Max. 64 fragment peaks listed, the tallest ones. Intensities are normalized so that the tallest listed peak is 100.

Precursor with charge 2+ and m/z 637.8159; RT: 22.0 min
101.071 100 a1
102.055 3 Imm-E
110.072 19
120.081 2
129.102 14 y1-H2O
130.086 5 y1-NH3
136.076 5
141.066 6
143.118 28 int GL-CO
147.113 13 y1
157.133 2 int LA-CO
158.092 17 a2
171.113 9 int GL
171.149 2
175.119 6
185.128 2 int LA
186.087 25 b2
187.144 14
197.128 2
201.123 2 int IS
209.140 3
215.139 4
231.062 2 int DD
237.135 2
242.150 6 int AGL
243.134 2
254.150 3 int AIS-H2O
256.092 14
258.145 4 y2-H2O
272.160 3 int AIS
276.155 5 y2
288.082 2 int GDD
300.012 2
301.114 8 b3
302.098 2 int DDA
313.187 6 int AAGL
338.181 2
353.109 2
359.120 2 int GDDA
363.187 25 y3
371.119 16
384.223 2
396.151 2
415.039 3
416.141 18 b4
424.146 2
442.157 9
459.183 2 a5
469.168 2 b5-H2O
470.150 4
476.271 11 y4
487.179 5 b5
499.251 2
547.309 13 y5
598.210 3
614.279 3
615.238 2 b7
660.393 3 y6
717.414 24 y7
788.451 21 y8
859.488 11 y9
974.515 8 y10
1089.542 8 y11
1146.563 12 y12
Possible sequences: {"(+57.02)-AGDDAAGLAISEK": 0.80, "something unlisted": 0.20}
Precursor neutral mass: 1273.617 Da

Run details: The sample: organism: SEM1b microbial consortium (Ruminiclostridium thermocellum, Coprothermobacter proteolyticus, Methanothermobacter thermautotrophicus and others); material: cells from culture; medium: spruce cellulose medium; time: 23 h. The protease here was trypsin. Fragmentation: HCD; instrument: Q Exactive.